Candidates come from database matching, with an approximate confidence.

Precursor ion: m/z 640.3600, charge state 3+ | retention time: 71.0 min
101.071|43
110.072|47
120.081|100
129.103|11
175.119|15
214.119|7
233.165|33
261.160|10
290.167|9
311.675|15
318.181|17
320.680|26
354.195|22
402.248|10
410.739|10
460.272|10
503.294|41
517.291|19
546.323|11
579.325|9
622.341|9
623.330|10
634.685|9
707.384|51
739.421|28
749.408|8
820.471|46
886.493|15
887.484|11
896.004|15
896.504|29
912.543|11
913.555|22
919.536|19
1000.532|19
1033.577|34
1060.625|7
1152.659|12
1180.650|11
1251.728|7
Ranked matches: {"[+57.0215]-APIRPDIVNFVHTNLR": 0.85}
Modified residues: carbamidomethylation on the N-terminus; Molecular formula: C86H139N27O23; Calculated mass: 1918.0537 Da; Precursor mass error: +2.3 ppm; Explained intensity: 83%; Bond coverage: 10 of 15; Source protein: Large ribosomal subunit protein uL4 (RPL4, P36578); Residues: 30-45; Protein's organism: Homo sapiens; Neutral mass: 1918.058 Da
Fragment annotation: 101.07 (a1), 110.07 (immonium H), 120.08 (immonium F), 175.12 (y1), 214.12 (VN internal), 311.68 (y5-H2O++), 320.68 (y5++), 354.20 (b6++), 402.25 (y3), 410.74 (b7++), 460.27 (b8++), 503.29 (y4), 517.29 (b9++), 579.33 (PIRPD internal), 622.34 (y5-H2O), 623.33 (y5-NH3), 634.69 (precursor-NH3+++), 707.38 (b6), 739.42 (y6), 820.47 (b7), 886.49 (y7), 887.48 (y15-NH3++), 896.00 (y15++), 896.50 (y15++ M+1), 919.54 (b8), 1000.53 (y8), 1033.58 (b9), 1152.66 (a10), 1180.65 (b10)

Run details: The study's record names Escherichia coli and Homo sapiens. The enzyme used for digestion was trypsin. Fragmentation: HCD.